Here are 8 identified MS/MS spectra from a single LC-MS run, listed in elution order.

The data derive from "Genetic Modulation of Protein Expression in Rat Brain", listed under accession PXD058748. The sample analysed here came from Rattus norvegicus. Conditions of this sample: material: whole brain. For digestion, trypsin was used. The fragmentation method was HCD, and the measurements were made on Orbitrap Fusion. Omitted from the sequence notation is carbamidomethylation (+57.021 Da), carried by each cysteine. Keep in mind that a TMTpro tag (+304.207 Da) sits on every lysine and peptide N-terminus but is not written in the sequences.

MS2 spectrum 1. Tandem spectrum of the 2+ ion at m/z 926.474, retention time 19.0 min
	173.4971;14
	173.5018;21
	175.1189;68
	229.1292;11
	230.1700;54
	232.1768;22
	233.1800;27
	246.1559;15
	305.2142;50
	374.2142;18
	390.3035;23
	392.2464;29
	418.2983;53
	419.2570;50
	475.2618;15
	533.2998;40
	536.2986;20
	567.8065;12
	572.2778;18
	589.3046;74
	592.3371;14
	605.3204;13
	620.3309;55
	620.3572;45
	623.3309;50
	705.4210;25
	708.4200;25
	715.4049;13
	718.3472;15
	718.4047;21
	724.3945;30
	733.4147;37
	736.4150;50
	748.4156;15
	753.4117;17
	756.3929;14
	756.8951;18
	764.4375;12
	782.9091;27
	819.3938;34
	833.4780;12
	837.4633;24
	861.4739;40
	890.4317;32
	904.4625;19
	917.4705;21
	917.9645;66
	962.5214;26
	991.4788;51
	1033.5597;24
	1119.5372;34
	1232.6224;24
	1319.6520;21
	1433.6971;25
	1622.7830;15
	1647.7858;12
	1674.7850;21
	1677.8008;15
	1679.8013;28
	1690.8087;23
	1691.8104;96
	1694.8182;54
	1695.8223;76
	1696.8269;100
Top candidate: NNSLQTATENTQAR (prob. 99%)
PTMs: only the fixed ones | Monoisotopic mass: 1850.9407 Da | Cleavages seen: 13 of 13 | Source protein: peptidylprolyl isomerase (Fkbp15, A0A8I6A7U0)
Identified fragments:
	173.4971;14 [unassigned]
	173.5018;21 [unassigned]
	175.1189;68 [y1+]
	229.1292;11 [y2-NH3+]
	230.1700;54 [unassigned]
	232.1768;22 [unassigned]
	233.1800;27 [unassigned]
	246.1559;15 [y2+]
	305.2142;50 [tag ion]
	374.2142;18 [y3+]
	390.3035;23 [unassigned]
	392.2464;29 [unassigned]
	418.2983;53 [unassigned]
	419.2570;50 [b1+]
	475.2618;15 [y4+]
	533.2998;40 [b2+]
	536.2986;20 [unassigned]
	567.8065;12 [unassigned]
	572.2778;18 [y5-NH3+]
	589.3046;74 [y5+]
	592.3371;14 [a3+]
	605.3204;13 [unassigned]
	620.3309;55 [b3+]
	620.3572;45 [unassigned]
	623.3309;50 [unassigned]
	705.4210;25 [a4+]
	708.4200;25 [unassigned]
	715.4049;13 [b4-H2O+]
	718.3472;15 [y6+]
	718.4047;21 [unassigned]
	724.3945;30 [unassigned]
	733.4147;37 [b4+]
	736.4150;50 [unassigned]
	748.4156;15 [unassigned]
	753.4117;17 [unassigned]
	756.3929;14 [unassigned]
	756.8951;18 [unassigned]
	764.4375;12 [unassigned]
	782.9091;27 [unassigned]
	819.3938;34 [y7+]
	833.4780;12 [a5+]
	837.4633;24 [unassigned]
	861.4739;40 [b5+]
	890.4317;32 [y8+]
	904.4625;19 [unassigned]
	917.4705;21 [precursor-H2O++]
	917.9645;66 [precursor-NH3++]
	962.5214;26 [b6+]
	991.4788;51 [y9+]
	1033.5597;24 [b7+]
	1119.5372;34 [y10+]
	1232.6224;24 [y11+]
	1319.6520;21 [y12+]
	1433.6971;25 [y13+]
	1622.7830;15 [unassigned]
	1647.7858;12 [unassigned]
	1674.7850;21 [unassigned]
	1677.8008;15 [unassigned]
	1679.8013;28 [unassigned]
	1690.8087;23 [unassigned]
	1691.8104;96 [unassigned]
	1694.8182;54 [unassigned]
	1695.8223;76 [unassigned]
	1696.8269;100 [unassigned]

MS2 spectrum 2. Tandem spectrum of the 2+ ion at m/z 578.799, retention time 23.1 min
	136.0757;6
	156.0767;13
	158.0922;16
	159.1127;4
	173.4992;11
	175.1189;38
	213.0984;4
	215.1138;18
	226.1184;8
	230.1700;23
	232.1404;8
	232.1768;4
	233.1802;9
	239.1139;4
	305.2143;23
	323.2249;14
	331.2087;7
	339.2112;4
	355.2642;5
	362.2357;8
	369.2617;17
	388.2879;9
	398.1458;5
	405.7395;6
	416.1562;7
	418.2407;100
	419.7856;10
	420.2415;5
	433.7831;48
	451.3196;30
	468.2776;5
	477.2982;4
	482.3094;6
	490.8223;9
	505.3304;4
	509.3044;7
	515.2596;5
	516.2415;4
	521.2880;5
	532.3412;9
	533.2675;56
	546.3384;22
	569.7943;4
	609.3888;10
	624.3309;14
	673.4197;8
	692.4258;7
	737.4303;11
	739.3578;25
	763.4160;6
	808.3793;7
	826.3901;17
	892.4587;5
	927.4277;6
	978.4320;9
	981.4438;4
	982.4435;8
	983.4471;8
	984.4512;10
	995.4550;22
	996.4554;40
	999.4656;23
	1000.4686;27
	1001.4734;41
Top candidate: GFDDSVGR (prob. 99%)
PTMs: only the fixed ones | Monoisotopic mass: 1155.5845 Da | Cleavages seen: 7 of 7
Identified fragments:
	136.0757;6 [unassigned]
	156.0767;13 [unassigned]
	158.0922;16 [y1-NH3+]
	159.1127;4 [unassigned]
	173.4992;11 [unassigned]
	175.1189;38 [y1+]
	213.0984;4 [unassigned]
	215.1138;18 [y2-NH3+]
	226.1184;8 [unassigned]
	230.1700;23 [unassigned]
	232.1404;8 [y2+]
	232.1768;4 [unassigned]
	233.1802;9 [unassigned]
	239.1139;4 [unassigned]
	305.2143;23 [tag ion]
	323.2249;14 [unassigned]
	331.2087;7 [y3+]
	339.2112;4 [unassigned]
	355.2642;5 [unassigned]
	362.2357;8 [b1+]
	369.2617;17 [unassigned]
	388.2879;9 [unassigned]
	398.1458;5 [unassigned]
	405.7395;6 [unassigned]
	416.1562;7 [unassigned]
	418.2407;100 [y4+]
	419.7856;10 [unassigned]
	420.2415;5 [unassigned]
	433.7831;48 [unassigned]
	451.3196;30 [unassigned]
	468.2776;5 [unassigned]
	477.2982;4 [unassigned]
	482.3094;6 [unassigned]
	490.8223;9 [unassigned]
	505.3304;4 [unassigned]
	509.3044;7 [b2+]
	515.2596;5 [y5-H2O+]
	516.2415;4 [y5-NH3+]
	521.2880;5 [unassigned]
	532.3412;9 [unassigned]
	533.2675;56 [y5+]
	546.3384;22 [unassigned]
	569.7943;4 [precursor-H2O++]
	609.3888;10 [unassigned]
	624.3309;14 [b3+]
	673.4197;8 [unassigned]
	692.4258;7 [unassigned]
	737.4303;11 [unassigned]
	739.3578;25 [b4+]
	763.4160;6 [unassigned]
	808.3793;7 [b5-H2O+]
	826.3901;17 [b5+]
	892.4587;5 [unassigned]
	927.4277;6 [unassigned]
	978.4320;9 [unassigned]
	981.4438;4 [unassigned]
	982.4435;8 [unassigned]
	983.4471;8 [unassigned]
	984.4512;10 [unassigned]
	995.4550;22 [unassigned]
	996.4554;40 [unassigned]
	999.4656;23 [unassigned]
	1000.4686;27 [unassigned]
	1001.4734;41 [unassigned]

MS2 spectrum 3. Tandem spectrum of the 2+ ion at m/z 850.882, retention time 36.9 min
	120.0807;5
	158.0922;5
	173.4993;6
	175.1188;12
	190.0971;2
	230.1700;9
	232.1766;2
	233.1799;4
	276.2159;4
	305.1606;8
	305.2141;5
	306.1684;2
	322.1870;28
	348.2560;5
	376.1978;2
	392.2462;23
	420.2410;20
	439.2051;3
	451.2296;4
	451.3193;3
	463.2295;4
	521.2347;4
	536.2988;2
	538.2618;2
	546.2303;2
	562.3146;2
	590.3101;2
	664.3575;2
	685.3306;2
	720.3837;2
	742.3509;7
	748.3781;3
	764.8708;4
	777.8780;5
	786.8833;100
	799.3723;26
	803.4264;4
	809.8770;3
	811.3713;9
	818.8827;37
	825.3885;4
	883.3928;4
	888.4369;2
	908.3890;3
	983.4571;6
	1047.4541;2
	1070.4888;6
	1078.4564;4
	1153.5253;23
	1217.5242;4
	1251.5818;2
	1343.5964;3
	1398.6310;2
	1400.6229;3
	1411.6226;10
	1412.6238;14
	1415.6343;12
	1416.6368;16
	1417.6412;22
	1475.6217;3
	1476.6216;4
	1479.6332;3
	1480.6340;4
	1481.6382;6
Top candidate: DM(ox)SGTM(ox)GFSEFR (prob. 99%)
PTMs: oxidation on M2 and oxidation on M6 | Monoisotopic mass: 1699.7506 Da | Cleavages seen: 8 of 11 | Source protein: Sorcin (Sri, A0ABK0LNI2)
Identified fragments:
	120.0807;5 [F immonium]
	158.0922;5 [y1-NH3+]
	173.4993;6 [unassigned]
	175.1188;12 [y1+]
	190.0971;2 [unassigned]
	230.1700;9 [unassigned]
	232.1766;2 [unassigned]
	233.1799;4 [unassigned]
	276.2159;4 [unassigned]
	305.1606;8 [y2-NH3+]
	305.2141;5 [tag ion]
	306.1684;2 [unassigned]
	322.1870;28 [y2+]
	348.2560;5 [unassigned]
	376.1978;2 [unassigned]
	392.2462;23 [a1+]
	420.2410;20 [b1+]
	439.2051;3 [unassigned]
	451.2296;4 [y3+]
	451.3193;3 [unassigned]
	463.2295;4 [unassigned]
	521.2347;4 [y4-NH3+]
	536.2988;2 [unassigned]
	538.2618;2 [y4+]
	546.2303;2 [unassigned]
	562.3146;2 [unassigned]
	590.3101;2 [b3-CH4SO+]
	664.3575;2 [unassigned]
	685.3306;2 [y5+]
	720.3837;2 [unassigned]
	742.3509;7 [y6+]
	748.3781;3 [b5-CH4SO+]
	764.8708;4 [unassigned]
	777.8780;5 [unassigned]
	786.8833;100 [unassigned]
	799.3723;26 [unassigned]
	803.4264;4 [unassigned]
	809.8770;3 [unassigned]
	811.3713;9 [unassigned]
	818.8827;37 [precursor-CH4SO++]
	825.3885;4 [y7-CH4SO+]
	883.3928;4 [unassigned]
	888.4369;2 [unassigned]
	908.3890;3 [unassigned]
	983.4571;6 [y9-CH4SO+]
	1047.4541;2 [y9+]
	1070.4888;6 [y10-CH4SO+]
	1078.4564;4 [unassigned]
	1153.5253;23 [unassigned]
	1217.5242;4 [y11-CH4SO+]
	1251.5818;2 [unassigned]
	1343.5964;3 [unassigned]
	1398.6310;2 [unassigned]
	1400.6229;3 [unassigned]
	1411.6226;10 [unassigned]
	1412.6238;14 [unassigned]
	1415.6343;12 [unassigned]
	1416.6368;16 [unassigned]
	1417.6412;22 [unassigned]
	1475.6217;3 [unassigned]
	1476.6216;4 [unassigned]
	1479.6332;3 [unassigned]
	1480.6340;4 [unassigned]
	1481.6382;6 [unassigned]

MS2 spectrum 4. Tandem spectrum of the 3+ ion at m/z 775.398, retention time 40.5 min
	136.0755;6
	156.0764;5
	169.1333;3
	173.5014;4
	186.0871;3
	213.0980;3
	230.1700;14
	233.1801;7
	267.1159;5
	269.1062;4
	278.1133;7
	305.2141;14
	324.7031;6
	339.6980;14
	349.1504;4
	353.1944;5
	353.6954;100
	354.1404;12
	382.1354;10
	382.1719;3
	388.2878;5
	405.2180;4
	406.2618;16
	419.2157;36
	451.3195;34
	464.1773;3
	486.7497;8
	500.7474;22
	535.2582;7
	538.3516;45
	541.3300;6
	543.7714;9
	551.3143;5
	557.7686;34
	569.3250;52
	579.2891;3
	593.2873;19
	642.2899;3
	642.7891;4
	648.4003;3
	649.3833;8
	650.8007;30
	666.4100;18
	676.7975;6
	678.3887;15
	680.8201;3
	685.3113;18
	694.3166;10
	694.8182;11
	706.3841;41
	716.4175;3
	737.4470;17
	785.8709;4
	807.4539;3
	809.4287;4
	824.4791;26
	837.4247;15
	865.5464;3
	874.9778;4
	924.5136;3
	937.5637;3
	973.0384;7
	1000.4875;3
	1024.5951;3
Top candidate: TYHMYNADSISAQSK (prob. 99%)
PTMs: only the fixed ones | Monoisotopic mass: 2323.1764 Da | Cleavages seen: 14 of 14 | Source protein: SLIT-ROBO Rho GTPase-activating protein 2 (Srgap2, D4A208)
Identified fragments:
	136.0755;6 [Y immonium]
	156.0764;5 [unassigned]
	169.1333;3 [unassigned]
	173.5014;4 [unassigned]
	186.0871;3 [NA internal]
	213.0980;3 [unassigned]
	230.1700;14 [unassigned]
	233.1801;7 [unassigned]
	267.1159;5 [unassigned]
	269.1062;4 [HM internal]
	278.1133;7 [YN internal]
	305.2141;14 [tag ion]
	324.7031;6 [y3-H2O++]
	339.6980;14 [unassigned]
	349.1504;4 [YNA internal]
	353.1944;5 [unassigned]
	353.6954;100 [b3++]
	354.1404;12 [unassigned]
	382.1354;10 [unassigned]
	382.1719;3 [unassigned]
	388.2878;5 [unassigned]
	405.2180;4 [unassigned]
	406.2618;16 [b1+]
	419.2157;36 [b4++]
	451.3195;34 [y1+]
	464.1773;3 [YNAD internal]
	486.7497;8 [unassigned]
	500.7474;22 [b5++]
	535.2582;7 [unassigned]
	538.3516;45 [y2+]
	541.3300;6 [a2+]
	543.7714;9 [unassigned]
	551.3143;5 [b2-H2O+]
	557.7686;34 [b6++]
	569.3250;52 [b2+]
	579.2891;3 [unassigned]
	593.2873;19 [b7++]
	642.2899;3 [b8-NH3++]
	642.7891;4 [b8-NH3++ 13C]
	648.4003;3 [y3-H2O+]
	649.3833;8 [y3-NH3+]
	650.8007;30 [b8++]
	666.4100;18 [y3+]
	676.7975;6 [unassigned]
	678.3887;15 [a3+]
	680.8201;3 [unassigned]
	685.3113;18 [b9-H2O++]
	694.3166;10 [b9++]
	694.8182;11 [b9++ 13C]
	706.3841;41 [b3+]
	716.4175;3 [unassigned]
	737.4470;17 [y4+]
	785.8709;4 [unassigned]
	807.4539;3 [y5-NH3+]
	809.4287;4 [a4+]
	824.4791;26 [y5+]
	837.4247;15 [b4+]
	865.5464;3 [unassigned]
	874.9778;4 [unassigned]
	924.5136;3 [unassigned]
	937.5637;3 [y6+]
	973.0384;7 [unassigned]
	1000.4875;3 [b5+]
	1024.5951;3 [y7+]

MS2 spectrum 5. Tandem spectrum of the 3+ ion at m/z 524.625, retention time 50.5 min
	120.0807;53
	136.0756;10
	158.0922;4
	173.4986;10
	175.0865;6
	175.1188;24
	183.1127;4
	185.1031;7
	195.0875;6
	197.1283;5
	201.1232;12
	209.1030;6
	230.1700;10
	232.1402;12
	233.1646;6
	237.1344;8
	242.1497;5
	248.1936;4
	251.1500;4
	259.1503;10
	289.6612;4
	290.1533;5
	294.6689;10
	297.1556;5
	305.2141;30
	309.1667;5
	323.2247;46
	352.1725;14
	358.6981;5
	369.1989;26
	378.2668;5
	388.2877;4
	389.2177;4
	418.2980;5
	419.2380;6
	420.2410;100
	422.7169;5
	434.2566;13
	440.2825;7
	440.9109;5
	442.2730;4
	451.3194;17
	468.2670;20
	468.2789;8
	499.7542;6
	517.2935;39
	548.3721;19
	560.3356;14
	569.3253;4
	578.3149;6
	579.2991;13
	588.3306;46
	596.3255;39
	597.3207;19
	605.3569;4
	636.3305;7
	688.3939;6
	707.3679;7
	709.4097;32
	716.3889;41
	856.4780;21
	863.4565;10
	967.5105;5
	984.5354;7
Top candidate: DPAQFLQVHGR (prob. 99%)
PTMs: only the fixed ones | Monoisotopic mass: 1570.8541 Da | Cleavages seen: 10 of 10
Identified fragments:
	120.0807;53 [F immonium]
	136.0756;10 [unassigned]
	158.0922;4 [y1-NH3+]
	173.4986;10 [unassigned]
	175.0865;6 [unassigned]
	175.1188;24 [y1+]
	183.1127;4 [unassigned]
	185.1031;7 [y3++]
	195.0875;6 [HG internal]
	197.1283;5 [unassigned]
	201.1232;12 [unassigned]
	209.1030;6 [unassigned]
	230.1700;10 [unassigned]
	232.1402;12 [y2+]
	233.1646;6 [unassigned]
	237.1344;8 [VH internal]
	242.1497;5 [LQ internal]
	248.1936;4 [unassigned]
	251.1500;4 [unassigned]
	259.1503;10 [unassigned]
	289.6612;4 [unassigned]
	290.1533;5 [y5-NH3++]
	294.6689;10 [unassigned]
	297.1556;5 [PAQ internal]
	305.2141;30 [tag ion]
	309.1667;5 [unassigned]
	323.2247;46 [unassigned]
	352.1725;14 [y3-NH3+]
	358.6981;5 [unassigned]
	369.1989;26 [y3+]
	378.2668;5 [unassigned]
	388.2877;4 [unassigned]
	389.2177;4 [QFL internal]
	418.2980;5 [unassigned]
	419.2380;6 [unassigned]
	420.2410;100 [b1+]
	422.7169;5 [unassigned]
	434.2566;13 [unassigned]
	440.2825;7 [unassigned]
	440.9109;5 [unassigned]
	442.2730;4 [unassigned]
	451.3194;17 [unassigned]
	468.2670;20 [y4+]
	468.2789;8 [unassigned]
	499.7542;6 [unassigned]
	517.2935;39 [b2+]
	548.3721;19 [unassigned]
	560.3356;14 [a3+]
	569.3253;4 [unassigned]
	578.3149;6 [unassigned]
	579.2991;13 [y5-NH3+]
	588.3306;46 [b3+]
	596.3255;39 [y5+]
	597.3207;19 [unassigned]
	605.3569;4 [unassigned]
	636.3305;7 [unassigned]
	688.3939;6 [a4+]
	707.3679;7 [unassigned]
	709.4097;32 [y6+]
	716.3889;41 [b4+]
	856.4780;21 [y7+]
	863.4565;10 [b5+]
	967.5105;5 [y8-NH3+]
	984.5354;7 [y8+]

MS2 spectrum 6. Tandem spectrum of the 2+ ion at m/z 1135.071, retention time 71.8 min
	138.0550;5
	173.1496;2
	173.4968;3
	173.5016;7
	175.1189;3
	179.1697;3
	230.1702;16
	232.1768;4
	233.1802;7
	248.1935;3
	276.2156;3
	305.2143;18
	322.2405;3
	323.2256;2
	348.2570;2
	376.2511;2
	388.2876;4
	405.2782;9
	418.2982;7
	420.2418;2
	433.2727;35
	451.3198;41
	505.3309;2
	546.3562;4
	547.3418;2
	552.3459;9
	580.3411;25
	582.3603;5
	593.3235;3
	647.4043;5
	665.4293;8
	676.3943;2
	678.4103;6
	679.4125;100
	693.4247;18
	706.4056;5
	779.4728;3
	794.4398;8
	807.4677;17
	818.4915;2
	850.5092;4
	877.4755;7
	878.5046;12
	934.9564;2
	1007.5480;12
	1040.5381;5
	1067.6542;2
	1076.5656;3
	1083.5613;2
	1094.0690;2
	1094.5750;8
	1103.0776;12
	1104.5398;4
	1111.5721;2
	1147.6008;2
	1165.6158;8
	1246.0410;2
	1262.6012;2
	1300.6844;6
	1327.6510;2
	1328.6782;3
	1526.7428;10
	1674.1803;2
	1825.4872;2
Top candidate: QFLNAESAYM(ox)DPMK (prob. 99%)
PTMs: oxidation on M10 | Monoisotopic mass: 2268.1416 Da | Cleavages seen: 13 of 13 | Source protein: Protein bassoon (Bsn, O88778)
Identified fragments:
	138.0550;5 [unassigned]
	173.1496;2 [unassigned]
	173.4968;3 [unassigned]
	173.5016;7 [unassigned]
	175.1189;3 [unassigned]
	179.1697;3 [unassigned]
	230.1702;16 [unassigned]
	232.1768;4 [unassigned]
	233.1802;7 [unassigned]
	248.1935;3 [unassigned]
	276.2156;3 [unassigned]
	305.2143;18 [tag ion]
	322.2405;3 [unassigned]
	323.2256;2 [unassigned]
	348.2570;2 [unassigned]
	376.2511;2 [unassigned]
	388.2876;4 [unassigned]
	405.2782;9 [a1+]
	418.2982;7 [unassigned]
	420.2418;2 [unassigned]
	433.2727;35 [b1+]
	451.3198;41 [y1+]
	505.3309;2 [unassigned]
	546.3562;4 [unassigned]
	547.3418;2 [unassigned]
	552.3459;9 [a2+]
	580.3411;25 [b2+]
	582.3603;5 [y2+]
	593.3235;3 [unassigned]
	647.4043;5 [unassigned]
	665.4293;8 [a3+]
	676.3943;2 [b3-NH3+]
	678.4103;6 [unassigned]
	679.4125;100 [y3+]
	693.4247;18 [b3+]
	706.4056;5 [unassigned]
	779.4728;3 [a4+]
	794.4398;8 [y4+]
	807.4677;17 [b4+]
	818.4915;2 [unassigned]
	850.5092;4 [a5+]
	877.4755;7 [y5-CH4SO+]
	878.5046;12 [b5+]
	934.9564;2 [unassigned]
	1007.5480;12 [b6+]
	1040.5381;5 [y6-CH4SO+]
	1067.6542;2 [unassigned]
	1076.5656;3 [b7-H2O+]
	1083.5613;2 [unassigned]
	1094.0690;2 [unassigned]
	1094.5750;8 [b7+]
	1103.0776;12 [precursor-CH4SO++]
	1104.5398;4 [y6+]
	1111.5721;2 [y7-CH4SO+]
	1147.6008;2 [b8-H2O+]
	1165.6158;8 [b8+]
	1246.0410;2 [unassigned]
	1262.6012;2 [y8+]
	1300.6844;6 [a9+]
	1327.6510;2 [y9-CH4SO+]
	1328.6782;3 [b9+]
	1526.7428;10 [b11-CH4SO+]
	1674.1803;2 [unassigned]
	1825.4872;2 [unassigned]

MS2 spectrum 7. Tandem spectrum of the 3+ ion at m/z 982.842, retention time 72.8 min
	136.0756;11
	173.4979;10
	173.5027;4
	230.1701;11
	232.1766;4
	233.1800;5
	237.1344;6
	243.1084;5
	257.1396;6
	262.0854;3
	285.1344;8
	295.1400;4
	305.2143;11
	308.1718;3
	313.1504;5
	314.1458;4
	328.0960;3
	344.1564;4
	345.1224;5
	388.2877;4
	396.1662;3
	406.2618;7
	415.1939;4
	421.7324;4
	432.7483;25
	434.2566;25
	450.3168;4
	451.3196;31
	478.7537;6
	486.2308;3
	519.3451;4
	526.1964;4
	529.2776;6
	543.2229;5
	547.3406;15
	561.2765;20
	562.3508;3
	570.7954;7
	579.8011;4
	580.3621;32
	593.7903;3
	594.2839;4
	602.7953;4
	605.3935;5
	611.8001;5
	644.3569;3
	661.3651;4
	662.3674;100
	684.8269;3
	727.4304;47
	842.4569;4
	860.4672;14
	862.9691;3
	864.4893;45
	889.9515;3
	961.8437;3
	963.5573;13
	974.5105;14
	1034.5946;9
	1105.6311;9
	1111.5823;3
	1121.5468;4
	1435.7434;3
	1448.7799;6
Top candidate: ELDPTNM(ox)TYITNQAAVHFEK (prob. 99%)
PTMs: oxidation on M7 | Monoisotopic mass: 2945.5090 Da | Cleavages seen: 15 of 19 | Source protein: Stress-induced-phosphoprotein 1 (Stip1, O35814)
Identified fragments:
	136.0756;11 [Y immonium]
	173.4979;10 [unassigned]
	173.5027;4 [unassigned]
	230.1701;11 [unassigned]
	232.1766;4 [unassigned]
	233.1800;5 [unassigned]
	237.1344;6 [VH internal]
	243.1084;5 [NQ internal]
	257.1396;6 [HF-CO internal]
	262.0854;3 [NM(ox) internal]
	285.1344;8 [HF internal]
	295.1400;4 [PTN-H2O internal]
	305.2143;11 [tag ion]
	308.1718;3 [AVH internal]
	313.1504;5 [PTN internal]
	314.1458;4 [NQA internal]
	328.0960;3 [unassigned]
	344.1564;4 [TNQ internal]
	345.1224;5 [unassigned]
	388.2877;4 [unassigned]
	396.1662;3 [unassigned]
	406.2618;7 [a1+]
	415.1939;4 [TNQA internal]
	421.7324;4 [unassigned]
	432.7483;25 [y4++]
	434.2566;25 [b1+]
	450.3168;4 [unassigned]
	451.3196;31 [y1+]
	478.7537;6 [unassigned]
	486.2308;3 [unassigned]
	519.3451;4 [a2+]
	526.1964;4 [NM(ox)TY internal]
	529.2776;6 [unassigned]
	543.2229;5 [unassigned]
	547.3406;15 [b2+]
	561.2765;20 [unassigned]
	562.3508;3 [y2-H2O+]
	570.7954;7 [unassigned]
	579.8011;4 [unassigned]
	580.3621;32 [y2+]
	593.7903;3 [unassigned]
	594.2839;4 [unassigned]
	602.7953;4 [unassigned]
	605.3935;5 [unassigned]
	611.8001;5 [unassigned]
	644.3569;3 [b3-H2O+]
	661.3651;4 [unassigned]
	662.3674;100 [b3+]
	684.8269;3 [unassigned]
	727.4304;47 [y3+]
	842.4569;4 [b5-H2O+]
	860.4672;14 [b5+]
	862.9691;3 [y12++]
	864.4893;45 [y4+]
	889.9515;3 [unassigned]
	961.8437;3 [unassigned]
	963.5573;13 [y5+]
	974.5105;14 [b6+]
	1034.5946;9 [y6+]
	1105.6311;9 [y7+]
	1111.5823;3 [unassigned]
	1121.5468;4 [b7+]
	1435.7434;3 [unassigned]
	1448.7799;6 [y10+]

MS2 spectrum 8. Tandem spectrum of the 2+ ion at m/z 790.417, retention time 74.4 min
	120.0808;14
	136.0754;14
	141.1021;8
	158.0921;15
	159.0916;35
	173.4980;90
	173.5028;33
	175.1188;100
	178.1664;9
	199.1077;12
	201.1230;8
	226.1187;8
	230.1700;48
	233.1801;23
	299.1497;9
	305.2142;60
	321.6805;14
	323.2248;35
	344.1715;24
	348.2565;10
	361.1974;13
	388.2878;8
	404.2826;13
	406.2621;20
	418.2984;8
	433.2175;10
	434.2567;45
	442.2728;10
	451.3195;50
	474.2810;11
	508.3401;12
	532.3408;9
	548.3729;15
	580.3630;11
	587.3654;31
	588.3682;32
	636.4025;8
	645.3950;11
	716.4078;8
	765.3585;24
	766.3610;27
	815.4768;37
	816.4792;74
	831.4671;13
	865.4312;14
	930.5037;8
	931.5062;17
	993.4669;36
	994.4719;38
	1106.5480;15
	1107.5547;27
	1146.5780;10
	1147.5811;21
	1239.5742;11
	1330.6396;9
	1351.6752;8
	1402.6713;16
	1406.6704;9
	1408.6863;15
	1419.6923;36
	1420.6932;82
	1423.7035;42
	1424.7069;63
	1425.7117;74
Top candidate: ESEDVELLWR (prob. 99%)
PTMs: only the fixed ones | Monoisotopic mass: 1578.8214 Da | Cleavages seen: 8 of 9 | Source protein: Regulator of microtubule dynamics protein 1 (Rmdn1, Q4G069)
Identified fragments:
	120.0808;14 [unassigned]
	136.0754;14 [unassigned]
	141.1021;8 [unassigned]
	158.0921;15 [y1-NH3+]
	159.0916;35 [W immonium]
	173.4980;90 [unassigned]
	173.5028;33 [unassigned]
	175.1188;100 [y1+]
	178.1664;9 [unassigned]
	199.1077;12 [unassigned]
	201.1230;8 [unassigned]
	226.1187;8 [unassigned]
	230.1700;48 [unassigned]
	233.1801;23 [unassigned]
	299.1497;9 [unassigned]
	305.2142;60 [tag ion]
	321.6805;14 [unassigned]
	323.2248;35 [unassigned]
	344.1715;24 [y2-NH3+]
	348.2565;10 [unassigned]
	361.1974;13 [y2+]
	388.2878;8 [unassigned]
	404.2826;13 [unassigned]
	406.2621;20 [a1+]
	418.2984;8 [unassigned]
	433.2175;10 [unassigned]
	434.2567;45 [b1+]
	442.2728;10 [unassigned]
	451.3195;50 [unassigned]
	474.2810;11 [y3+]
	508.3401;12 [unassigned]
	532.3408;9 [unassigned]
	548.3729;15 [unassigned]
	580.3630;11 [unassigned]
	587.3654;31 [y4+]
	588.3682;32 [unassigned]
	636.4025;8 [unassigned]
	645.3950;11 [unassigned]
	716.4078;8 [y5+]
	765.3585;24 [b4+]
	766.3610;27 [unassigned]
	815.4768;37 [y6+]
	816.4792;74 [unassigned]
	831.4671;13 [unassigned]
	865.4312;14 [unassigned]
	930.5037;8 [y7+]
	931.5062;17 [unassigned]
	993.4669;36 [b6+]
	994.4719;38 [b6+ 13C]
	1106.5480;15 [b7+]
	1107.5547;27 [unassigned]
	1146.5780;10 [y9+]
	1147.5811;21 [unassigned]
	1239.5742;11 [unassigned]
	1330.6396;9 [unassigned]
	1351.6752;8 [unassigned]
	1402.6713;16 [unassigned]
	1406.6704;9 [unassigned]
	1408.6863;15 [unassigned]
	1419.6923;36 [unassigned]
	1420.6932;82 [unassigned]
	1423.7035;42 [unassigned]
	1424.7069;63 [unassigned]
	1425.7117;74 [unassigned]